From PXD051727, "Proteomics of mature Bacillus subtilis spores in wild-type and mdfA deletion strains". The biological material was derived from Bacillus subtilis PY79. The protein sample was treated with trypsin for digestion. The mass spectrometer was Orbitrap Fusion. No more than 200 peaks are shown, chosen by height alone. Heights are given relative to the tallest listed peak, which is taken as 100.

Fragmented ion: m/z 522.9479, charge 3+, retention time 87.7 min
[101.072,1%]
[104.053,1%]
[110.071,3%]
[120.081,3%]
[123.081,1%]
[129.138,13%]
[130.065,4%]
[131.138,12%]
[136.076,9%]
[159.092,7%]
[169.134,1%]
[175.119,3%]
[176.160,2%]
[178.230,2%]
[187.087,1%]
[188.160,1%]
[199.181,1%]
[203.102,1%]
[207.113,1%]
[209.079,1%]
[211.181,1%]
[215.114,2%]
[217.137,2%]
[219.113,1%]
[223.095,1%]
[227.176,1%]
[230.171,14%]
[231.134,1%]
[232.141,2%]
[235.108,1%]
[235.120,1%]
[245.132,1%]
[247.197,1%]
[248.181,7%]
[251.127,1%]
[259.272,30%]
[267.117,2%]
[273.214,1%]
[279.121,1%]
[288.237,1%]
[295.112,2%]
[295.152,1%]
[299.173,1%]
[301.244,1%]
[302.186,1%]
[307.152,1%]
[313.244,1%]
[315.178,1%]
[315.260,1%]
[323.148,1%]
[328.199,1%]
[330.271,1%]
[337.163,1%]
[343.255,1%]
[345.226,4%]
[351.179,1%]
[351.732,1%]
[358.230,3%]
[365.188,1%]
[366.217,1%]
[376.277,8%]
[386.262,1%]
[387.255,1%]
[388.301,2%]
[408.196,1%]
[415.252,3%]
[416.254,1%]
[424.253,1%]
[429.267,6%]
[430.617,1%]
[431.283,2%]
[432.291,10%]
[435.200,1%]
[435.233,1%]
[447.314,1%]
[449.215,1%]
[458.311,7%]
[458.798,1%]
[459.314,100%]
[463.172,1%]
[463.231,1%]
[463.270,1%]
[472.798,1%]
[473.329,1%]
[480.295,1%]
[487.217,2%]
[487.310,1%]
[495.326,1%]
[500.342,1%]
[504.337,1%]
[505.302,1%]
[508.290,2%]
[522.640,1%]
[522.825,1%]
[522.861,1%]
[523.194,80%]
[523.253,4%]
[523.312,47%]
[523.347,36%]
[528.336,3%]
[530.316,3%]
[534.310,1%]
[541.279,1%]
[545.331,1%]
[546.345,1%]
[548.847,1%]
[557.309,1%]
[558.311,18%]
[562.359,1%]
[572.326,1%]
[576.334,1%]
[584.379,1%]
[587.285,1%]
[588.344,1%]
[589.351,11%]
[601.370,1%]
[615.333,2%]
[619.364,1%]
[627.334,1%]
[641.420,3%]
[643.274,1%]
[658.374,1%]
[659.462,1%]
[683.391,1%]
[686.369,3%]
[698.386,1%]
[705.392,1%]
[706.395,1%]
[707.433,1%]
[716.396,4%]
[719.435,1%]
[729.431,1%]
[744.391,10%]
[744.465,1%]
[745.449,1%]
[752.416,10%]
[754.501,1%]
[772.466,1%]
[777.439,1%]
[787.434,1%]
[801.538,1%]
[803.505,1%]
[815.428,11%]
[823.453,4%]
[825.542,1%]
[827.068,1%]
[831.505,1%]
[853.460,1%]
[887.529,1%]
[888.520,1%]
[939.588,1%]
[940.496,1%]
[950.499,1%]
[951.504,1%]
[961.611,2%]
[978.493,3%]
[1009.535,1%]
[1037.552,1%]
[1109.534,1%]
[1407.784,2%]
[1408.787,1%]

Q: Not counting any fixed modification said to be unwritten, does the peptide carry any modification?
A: Yes, the peptide carries a TMT 6/10/11-plex tag on the N-terminus.

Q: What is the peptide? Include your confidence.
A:
1. (+229.16)-QAEWAYMLLGR (secure)

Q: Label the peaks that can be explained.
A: imm. Q = 101.072; imm. M = 104.053; reporter = 129.138; reporter = 131.138; imm. Y = 136.076; imm. W = 159.092; y1 = 175.119; y2-NH3 = 215.114; tag ion = 230.171; y2 = 232.141; y3-NH3 = 328.199; y3 = 345.226; b1 = 358.230; internal YML = 408.196; b2 = 429.267; y4 = 458.311; a3 = 530.316; b3-NH3 = 541.279; b3 = 558.311; y5-NH3 = 572.326; y5 = 589.351; a4 = 716.396; b4 = 744.391; y6 = 752.416; a5 = 787.434; b5 = 815.428; y7 = 823.453; a6 = 950.499; a6 13C = 951.504; b6 = 978.493; y8 = 1009.535; b7 = 1109.534

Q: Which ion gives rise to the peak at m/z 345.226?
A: The peak at m/z 345.226 is y3: the last 3 residues (LGR), charge 1+.